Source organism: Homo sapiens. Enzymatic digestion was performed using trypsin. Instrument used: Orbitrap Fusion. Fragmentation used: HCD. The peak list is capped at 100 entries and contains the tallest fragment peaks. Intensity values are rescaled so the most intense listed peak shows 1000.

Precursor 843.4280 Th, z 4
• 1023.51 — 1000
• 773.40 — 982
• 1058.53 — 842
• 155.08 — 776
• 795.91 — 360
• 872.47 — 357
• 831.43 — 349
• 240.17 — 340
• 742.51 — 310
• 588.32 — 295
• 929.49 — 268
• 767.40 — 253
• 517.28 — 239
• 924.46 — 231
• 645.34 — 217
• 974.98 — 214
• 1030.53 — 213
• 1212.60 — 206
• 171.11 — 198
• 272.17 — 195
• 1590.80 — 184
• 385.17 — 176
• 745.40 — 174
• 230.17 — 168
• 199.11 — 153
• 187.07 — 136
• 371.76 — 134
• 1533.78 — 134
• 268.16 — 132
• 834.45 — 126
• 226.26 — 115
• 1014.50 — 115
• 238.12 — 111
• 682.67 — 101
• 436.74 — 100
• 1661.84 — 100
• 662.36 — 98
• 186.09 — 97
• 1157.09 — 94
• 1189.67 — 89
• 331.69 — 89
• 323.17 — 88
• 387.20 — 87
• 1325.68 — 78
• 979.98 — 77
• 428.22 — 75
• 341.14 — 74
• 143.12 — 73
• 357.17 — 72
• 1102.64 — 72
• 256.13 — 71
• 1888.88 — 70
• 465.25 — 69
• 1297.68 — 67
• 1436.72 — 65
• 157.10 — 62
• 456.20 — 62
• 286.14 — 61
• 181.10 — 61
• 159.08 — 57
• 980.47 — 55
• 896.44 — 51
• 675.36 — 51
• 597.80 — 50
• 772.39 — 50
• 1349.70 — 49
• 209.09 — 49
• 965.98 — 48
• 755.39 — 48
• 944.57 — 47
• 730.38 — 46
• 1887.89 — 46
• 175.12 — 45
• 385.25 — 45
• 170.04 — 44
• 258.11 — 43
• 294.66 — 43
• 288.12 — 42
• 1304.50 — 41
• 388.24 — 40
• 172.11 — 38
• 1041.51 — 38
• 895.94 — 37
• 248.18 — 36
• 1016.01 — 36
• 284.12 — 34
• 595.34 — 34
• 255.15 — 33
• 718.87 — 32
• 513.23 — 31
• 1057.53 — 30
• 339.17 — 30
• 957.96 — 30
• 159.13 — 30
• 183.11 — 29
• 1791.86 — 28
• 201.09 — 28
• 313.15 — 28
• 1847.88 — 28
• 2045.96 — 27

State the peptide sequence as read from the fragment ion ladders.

The precursor ion at m/z 843.4280 carries charge 4+, so its neutral mass is 3369.683 Da.

y ladder, read from the C-terminal end, beginning with water plus a proton (19.018):
y1 175.12: +156.10 = R
y2 272.17: +97.05 = P
y3 385.25: +113.08 = L/I
y4 742.51: +357.26 = K(+229.16)
y6 944.57: +202.06 = a gap (could be A + M, or D + S, in either order)
y8 1102.64: +158.07 = a gap (could be A + S, or G + T, in either order)
y9 1189.67: +87.03 = S
y10 1349.70: +160.03 = C(+57.02)
y11 1436.72: +87.02 = S
y12 1533.78: +97.06 = P
y13 1590.80: +57.02 = G
y14 1661.84: +71.04 = A
Spacing between the final y ion and MH+: 1708.85 = a gap of unknown composition

The b ions, taken from the N-terminus, build up from a proton (1.007):
b2 388.24: +387.23 = a gap (could be A + S, or G + T, after taking off the terminal +229.16, in either order)
b3 517.28: +129.04 = E
b4 588.32: +71.04 = A
b5 645.34: +57.02 = G
b6 773.40: +128.06 = Q
b7 872.47: +99.07 = V
b8 929.49: +57.02 = G
b9 1058.53: +129.04 = E
b11 1212.60: +154.07 = a gap (could be G + P, in either order)
b12 1325.68: +113.08 = L/I

Between the cleavages of b 1325.68 and y 1661.84, by the precursor mass: 384.18 = a gap of unknown composition

Result: <387.23>EAGQVGE<154.07>L<384.18>AGPSC(cam)S<158.07><202.06>K(tmt)LPR, incomplete where a mass is shown. L is written for L/I.

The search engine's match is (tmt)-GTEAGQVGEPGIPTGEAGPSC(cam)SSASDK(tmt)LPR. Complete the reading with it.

387.23 Da is (tmt)-GT, whose residues add up to 387.232.
154.07 Da is PG, whose residues add up to 154.074.
384.18 Da is PTGE, whose residues add up to 384.164.
158.07 Da is SA, whose residues add up to 158.069.
202.06 Da is SD, whose residues add up to 202.059.
Peptide mass: 3369.688 Da (calculated).

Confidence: 0.99
Fragment matches:
y1: 175.12
y2: 272.17
y3: 385.25
y4: 742.51
y4++: 371.76
y6: 944.57
y8: 1102.64
y9: 1189.67
y9++: 595.34
y10: 1349.70
y10++: 675.36
y11: 1436.72
y11++: 718.87
y12: 1533.78
y12++: 767.40
y13: 1590.80
y13++: 795.91
y14: 1661.84
y14++: 831.43
y15++: 895.94
y16++: 924.46
y17++: 974.98
y18++: 1023.51
y18+++: 682.67
y21++: 1157.09
b2: 388.24
b3: 517.28
b4: 588.32
b5: 645.34
b6: 773.40
b7: 872.47
b8: 929.49
b9: 1058.53
b11: 1212.60
b12: 1325.68
y2-NH3: 255.15
y17-H2O++: 965.98
y18-H2O++: 1014.50
b6-H2O: 755.39
b9-NH3: 1041.51
a6: 745.40
a9: 1030.53
a12: 1297.68
int GI-CO: 143.12
int PG: 155.08
int VG: 157.10
int TG: 159.08
int GI: 171.11
int PT-H2O: 181.10
int GQ: 186.09
int GE: 187.07
int PT: 199.11
int EA: 201.09
int PTG-H2O: 238.12
int PTG: 256.13
int EAG: 258.11
int PGI: 268.16
int GEP: 284.12
int VGE: 286.14
int TGE: 288.12
int AGPS: 313.15
int GEPG: 341.14
int PTGE: 385.17
int PTGEAG: 513.23
whole tag: 230.17
y15++ isotope: 896.44